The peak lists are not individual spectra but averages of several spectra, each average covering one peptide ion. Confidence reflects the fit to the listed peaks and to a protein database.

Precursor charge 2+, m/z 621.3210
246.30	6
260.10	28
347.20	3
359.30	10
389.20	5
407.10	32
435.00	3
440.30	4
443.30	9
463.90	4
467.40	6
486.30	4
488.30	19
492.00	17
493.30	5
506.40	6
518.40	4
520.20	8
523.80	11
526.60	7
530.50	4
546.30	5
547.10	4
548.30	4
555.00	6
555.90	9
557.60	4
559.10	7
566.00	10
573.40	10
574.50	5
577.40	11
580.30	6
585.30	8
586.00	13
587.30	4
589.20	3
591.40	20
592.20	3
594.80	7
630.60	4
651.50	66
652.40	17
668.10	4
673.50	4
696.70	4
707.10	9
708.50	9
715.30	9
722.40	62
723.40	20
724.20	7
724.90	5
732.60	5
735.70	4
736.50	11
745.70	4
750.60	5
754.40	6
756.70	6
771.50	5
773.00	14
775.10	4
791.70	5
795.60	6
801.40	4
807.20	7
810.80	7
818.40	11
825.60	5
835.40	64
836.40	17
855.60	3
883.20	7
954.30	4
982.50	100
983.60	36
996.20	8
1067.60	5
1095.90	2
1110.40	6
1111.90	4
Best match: MQFLAYEIAR
ID confidence: near certain, 99%
Formula: C57H88N14O15S
Cleavages seen: 9 of 9
Organism: Schizosaccharomyces pombe
Order not fixed by the main ion series: none
Annotated peaks:
246.30 y2
260.10 b2
359.30 y3
389.20 b3-H2O
407.10 b3
488.30 y4
492.00 y8++
520.20 b4
555.90 y9++
573.40 b5-H2O
574.50 b5-H2O isotope
591.40 b5
651.50 y5
652.40 y5 isotope
722.40 y6
723.40 y6 isotope
736.50 b6-H2O
754.40 b6
818.40 y7-NH3
835.40 y7
836.40 y7 isotope
982.50 y8
983.60 y8 isotope
1067.60 b9

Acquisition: The sample was obtained from Schizosaccharomyces pombe. Fragmentation used: CID. Fragment tolerance: 0.5 m/z.